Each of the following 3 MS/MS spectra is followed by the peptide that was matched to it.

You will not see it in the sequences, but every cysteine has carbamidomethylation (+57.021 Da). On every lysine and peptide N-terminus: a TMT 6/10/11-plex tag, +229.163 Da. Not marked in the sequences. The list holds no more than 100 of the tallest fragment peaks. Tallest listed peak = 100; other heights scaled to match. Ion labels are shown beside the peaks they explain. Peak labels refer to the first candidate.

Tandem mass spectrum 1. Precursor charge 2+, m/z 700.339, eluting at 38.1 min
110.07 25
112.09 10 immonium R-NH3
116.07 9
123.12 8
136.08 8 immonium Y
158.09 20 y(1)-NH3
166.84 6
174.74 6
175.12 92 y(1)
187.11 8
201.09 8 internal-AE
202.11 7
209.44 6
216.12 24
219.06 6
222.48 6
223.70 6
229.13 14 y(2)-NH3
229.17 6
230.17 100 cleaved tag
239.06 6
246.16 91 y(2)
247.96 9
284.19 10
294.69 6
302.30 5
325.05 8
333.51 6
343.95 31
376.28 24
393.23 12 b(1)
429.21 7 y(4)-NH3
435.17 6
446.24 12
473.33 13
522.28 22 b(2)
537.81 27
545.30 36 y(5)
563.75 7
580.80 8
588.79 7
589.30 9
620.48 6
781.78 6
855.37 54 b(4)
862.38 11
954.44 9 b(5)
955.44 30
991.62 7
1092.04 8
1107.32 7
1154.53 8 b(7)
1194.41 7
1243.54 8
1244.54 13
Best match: YEW[Dioxidation]DVAEAR
Certainty: highly likely, 90%

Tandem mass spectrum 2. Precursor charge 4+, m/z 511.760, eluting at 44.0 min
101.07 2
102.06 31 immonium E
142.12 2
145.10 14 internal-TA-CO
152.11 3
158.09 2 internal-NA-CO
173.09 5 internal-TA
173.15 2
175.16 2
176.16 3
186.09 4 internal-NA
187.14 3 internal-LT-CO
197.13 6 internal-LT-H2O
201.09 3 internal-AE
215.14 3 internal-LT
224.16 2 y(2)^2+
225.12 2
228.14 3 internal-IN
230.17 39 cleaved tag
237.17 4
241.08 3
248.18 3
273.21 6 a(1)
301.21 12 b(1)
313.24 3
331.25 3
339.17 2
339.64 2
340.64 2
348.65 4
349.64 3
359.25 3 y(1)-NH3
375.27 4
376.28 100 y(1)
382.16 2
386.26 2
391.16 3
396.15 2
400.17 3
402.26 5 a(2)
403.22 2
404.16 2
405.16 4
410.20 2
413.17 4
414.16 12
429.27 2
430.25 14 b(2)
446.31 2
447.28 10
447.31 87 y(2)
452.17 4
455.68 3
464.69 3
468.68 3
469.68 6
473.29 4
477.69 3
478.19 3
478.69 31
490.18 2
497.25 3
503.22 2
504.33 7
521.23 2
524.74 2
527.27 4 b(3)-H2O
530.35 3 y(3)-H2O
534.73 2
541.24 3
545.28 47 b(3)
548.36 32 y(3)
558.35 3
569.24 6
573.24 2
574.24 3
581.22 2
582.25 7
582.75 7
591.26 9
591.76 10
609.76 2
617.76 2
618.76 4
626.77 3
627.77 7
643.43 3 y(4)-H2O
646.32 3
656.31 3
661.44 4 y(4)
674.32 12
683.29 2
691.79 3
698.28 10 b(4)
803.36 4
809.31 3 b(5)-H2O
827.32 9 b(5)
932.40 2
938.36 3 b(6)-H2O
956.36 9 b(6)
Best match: AEDEEEINAELTAK plus an aluminium ion in place of three protons (+23.958 Da), site not determined
Certainty: highly likely, 90%

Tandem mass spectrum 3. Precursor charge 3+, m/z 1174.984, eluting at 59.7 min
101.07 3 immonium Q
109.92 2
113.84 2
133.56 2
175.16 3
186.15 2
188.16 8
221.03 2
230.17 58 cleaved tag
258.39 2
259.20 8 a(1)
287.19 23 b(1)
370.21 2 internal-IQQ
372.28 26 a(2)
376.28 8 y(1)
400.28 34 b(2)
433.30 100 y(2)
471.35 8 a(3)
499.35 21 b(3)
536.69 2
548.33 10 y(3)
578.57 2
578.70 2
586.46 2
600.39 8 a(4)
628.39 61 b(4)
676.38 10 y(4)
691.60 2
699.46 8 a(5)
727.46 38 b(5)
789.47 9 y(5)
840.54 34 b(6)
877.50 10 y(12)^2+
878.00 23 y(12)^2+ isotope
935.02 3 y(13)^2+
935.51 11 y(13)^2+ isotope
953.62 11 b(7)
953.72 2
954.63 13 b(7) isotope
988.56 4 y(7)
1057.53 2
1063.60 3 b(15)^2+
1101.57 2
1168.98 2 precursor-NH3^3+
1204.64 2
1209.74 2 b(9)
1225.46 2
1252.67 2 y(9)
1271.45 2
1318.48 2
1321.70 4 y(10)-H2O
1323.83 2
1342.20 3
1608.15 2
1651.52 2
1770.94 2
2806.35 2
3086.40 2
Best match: GLVEVIIQQLSEDDKGSYTAQLQDGK as its M+1 isotope
Certainty: almost certain, 99%

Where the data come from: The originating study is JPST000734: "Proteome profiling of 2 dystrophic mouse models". Sample organism: Mus musculus. Enzymatic digestion was performed using trypsin. These are HCD spectra acquired on Q Exactive.